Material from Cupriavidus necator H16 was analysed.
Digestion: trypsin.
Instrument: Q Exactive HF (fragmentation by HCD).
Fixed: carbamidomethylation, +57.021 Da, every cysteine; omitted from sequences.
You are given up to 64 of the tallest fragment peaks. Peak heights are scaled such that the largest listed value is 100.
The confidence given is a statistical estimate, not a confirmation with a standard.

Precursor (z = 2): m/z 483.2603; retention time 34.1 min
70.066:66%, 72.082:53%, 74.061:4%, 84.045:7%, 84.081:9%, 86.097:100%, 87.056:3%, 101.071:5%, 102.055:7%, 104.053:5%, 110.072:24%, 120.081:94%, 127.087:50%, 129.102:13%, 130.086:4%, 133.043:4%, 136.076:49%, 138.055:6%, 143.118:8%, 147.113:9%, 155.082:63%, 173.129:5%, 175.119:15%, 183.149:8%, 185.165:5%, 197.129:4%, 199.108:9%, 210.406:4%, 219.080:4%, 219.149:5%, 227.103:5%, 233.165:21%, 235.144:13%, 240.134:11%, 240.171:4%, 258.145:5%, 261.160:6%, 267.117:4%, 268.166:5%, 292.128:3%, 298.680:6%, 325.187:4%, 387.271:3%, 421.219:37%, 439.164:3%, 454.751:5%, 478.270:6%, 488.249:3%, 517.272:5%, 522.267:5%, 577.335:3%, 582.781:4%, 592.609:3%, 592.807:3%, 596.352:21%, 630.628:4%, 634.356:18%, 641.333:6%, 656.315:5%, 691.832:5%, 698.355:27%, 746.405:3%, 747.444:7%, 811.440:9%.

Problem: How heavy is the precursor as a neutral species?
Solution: With 1.00728 as the proton mass, (m/z − 1.00728) × 2 = 964.506 Da.

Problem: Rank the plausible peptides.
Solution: GPLGYAM(+15.99)IK - confident

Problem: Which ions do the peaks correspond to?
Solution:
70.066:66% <immonium P>, 72.082:53% <?>, 74.061:4% <?>, 84.045:7% <?>, 84.081:9% <immonium K-NH3>, 86.097:100% <immonium L/I>, 87.056:3% <?>, 101.071:5% <?>, 102.055:7% <?>, 104.053:5% <immonium M>, 110.072:24% <?>, 120.081:94% <?>, 127.087:50% <a2>, 129.102:13% <y1-H2O>, 130.086:4% <y1-NH3>, 133.043:4% <?>, 136.076:49% <immonium Y>, 138.055:6% <?>, 143.118:8% <?>, 147.113:9% <y1>, 155.082:63% <b2>, 173.129:5% <?>, 175.119:15% <?>, 183.149:8% <?>, 185.165:5% <?>, 197.129:4% <?>, 199.108:9% <?>, 210.406:4% <?>, 219.080:4% <int. AM(+15.99)>, 219.149:5% <?>, 227.103:5% <?>, 233.165:21% <?>, 235.144:13% <?>, 240.134:11% <?>, 240.171:4% <a3>, 258.145:5% <?>, 261.160:6% <?>, 267.117:4% <?>, 268.166:5% <b3>, 292.128:3% <int. GYA>, 298.680:6% <?>, 325.187:4% <b4>, 387.271:3% <?>, 421.219:37% <?>, 439.164:3% <int. GYAM(+15.99)>, 454.751:5% <y8++>, 478.270:6% <y4>, 488.249:3% <b5>, 517.272:5% <?>, 522.267:5% <?>, 577.335:3% <y5-CH4SO>, 582.781:4% <?>, 592.609:3% <?>, 592.807:3% <?>, 596.352:21% <?>, 630.628:4% <?>, 634.356:18% <y6-CH4SO>, 641.333:6% <y5>, 656.315:5% <?>, 691.832:5% <?>, 698.355:27% <y6>, 746.405:3% <?>, 747.444:7% <y7-CH4SO>, 811.440:9% <y7>.

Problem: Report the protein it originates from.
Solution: Large ribosomal subunit protein uL13 (rplM, Q0KED9), residues 112 to 120.

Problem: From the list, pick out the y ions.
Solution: y1, y4, y5, y6, y7 and y8.